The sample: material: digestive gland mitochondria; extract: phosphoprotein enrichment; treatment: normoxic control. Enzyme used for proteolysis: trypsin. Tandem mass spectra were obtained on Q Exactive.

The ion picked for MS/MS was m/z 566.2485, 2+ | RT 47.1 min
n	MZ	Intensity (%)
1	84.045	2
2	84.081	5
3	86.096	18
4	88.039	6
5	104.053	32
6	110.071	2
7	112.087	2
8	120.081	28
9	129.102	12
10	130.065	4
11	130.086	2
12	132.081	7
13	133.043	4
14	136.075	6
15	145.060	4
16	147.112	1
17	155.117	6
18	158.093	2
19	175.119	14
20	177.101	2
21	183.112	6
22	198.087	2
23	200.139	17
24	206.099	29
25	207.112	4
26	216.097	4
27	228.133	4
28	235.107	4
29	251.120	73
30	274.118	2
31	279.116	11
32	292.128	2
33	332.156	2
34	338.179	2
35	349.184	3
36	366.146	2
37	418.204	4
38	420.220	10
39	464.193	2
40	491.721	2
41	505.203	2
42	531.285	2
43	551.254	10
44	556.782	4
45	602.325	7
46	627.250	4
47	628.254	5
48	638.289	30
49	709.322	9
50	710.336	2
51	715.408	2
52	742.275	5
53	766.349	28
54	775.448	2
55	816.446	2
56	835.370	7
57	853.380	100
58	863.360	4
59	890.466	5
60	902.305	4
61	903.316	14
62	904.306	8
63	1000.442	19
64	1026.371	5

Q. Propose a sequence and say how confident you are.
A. MFSGASMASSR
Confidence: 99%
Could also be: none in contention

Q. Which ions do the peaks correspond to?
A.
m/z 104.053: imm. M
m/z 112.087: imm. R-NH3
m/z 120.081: imm. F
m/z 145.060: internal SG
m/z 158.093: y1-NH3
m/z 175.119: y1
m/z 198.087: internal SGA-H2O
m/z 207.112: internal FS-CO
m/z 216.097: internal SGA
m/z 235.107: internal FS
m/z 251.120: a2
m/z 274.118: internal FSG-H2O
m/z 279.116: b2
m/z 292.128: internal FSG
m/z 332.156: y3-NH3
m/z 349.184: y3
m/z 366.146: b3
m/z 420.220: y4
m/z 491.721: y10-H2O++
m/z 551.254: y5
m/z 638.289: y6
m/z 709.322: y7
m/z 766.349: y8
m/z 835.370: y9-H2O
m/z 853.380: y9
m/z 1000.442: y10
Probable second peptide in the scan: NLC[Carbamidomethyl]DYC[Carbamidomethyl]ER (2+), giving b2 228.133, y3 464.193, y4 627.250, y5 742.275, y6 902.305